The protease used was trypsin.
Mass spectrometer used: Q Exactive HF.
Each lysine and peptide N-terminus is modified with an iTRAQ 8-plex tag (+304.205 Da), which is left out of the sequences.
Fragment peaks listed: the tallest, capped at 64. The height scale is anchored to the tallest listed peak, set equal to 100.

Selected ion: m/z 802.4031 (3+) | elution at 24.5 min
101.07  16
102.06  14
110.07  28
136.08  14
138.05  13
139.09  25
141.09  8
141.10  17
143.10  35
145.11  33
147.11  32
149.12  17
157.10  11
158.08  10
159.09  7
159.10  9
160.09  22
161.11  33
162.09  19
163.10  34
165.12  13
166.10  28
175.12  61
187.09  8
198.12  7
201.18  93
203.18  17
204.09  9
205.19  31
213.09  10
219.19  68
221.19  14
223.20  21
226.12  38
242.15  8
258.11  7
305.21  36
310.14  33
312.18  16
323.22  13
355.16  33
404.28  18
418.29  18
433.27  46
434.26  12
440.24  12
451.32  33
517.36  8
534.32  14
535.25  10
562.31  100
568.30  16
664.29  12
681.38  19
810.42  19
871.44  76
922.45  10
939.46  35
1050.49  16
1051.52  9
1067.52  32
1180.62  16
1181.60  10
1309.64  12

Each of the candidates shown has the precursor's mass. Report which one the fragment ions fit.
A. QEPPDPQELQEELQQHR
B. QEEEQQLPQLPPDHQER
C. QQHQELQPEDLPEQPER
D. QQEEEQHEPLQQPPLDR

QEPPDPQELQEELQQHR, labeled A.

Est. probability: 99%
Ions assigned: 175.12: y_1 | 312.18: y_2 | 440.24: y_3 | 568.30: y_4 | 681.38: y_5 | 810.42: y_6 | 939.46: y_7 | 1067.52: y_8 | 1309.64: y_10 | 922.45: y_15^2 | 433.27: b_1 | 562.31: b_2 | 871.44: b_5 | 1050.49: y_8-NH3 | 534.32: a_2 | 310.14: PPD internal | 355.16: PQE internal | 535.25: PPDPQ internal | 664.29: PPDPQE internal | 101.07: imm Q | 102.06: imm E | 110.07: imm H | 305.21: intact tag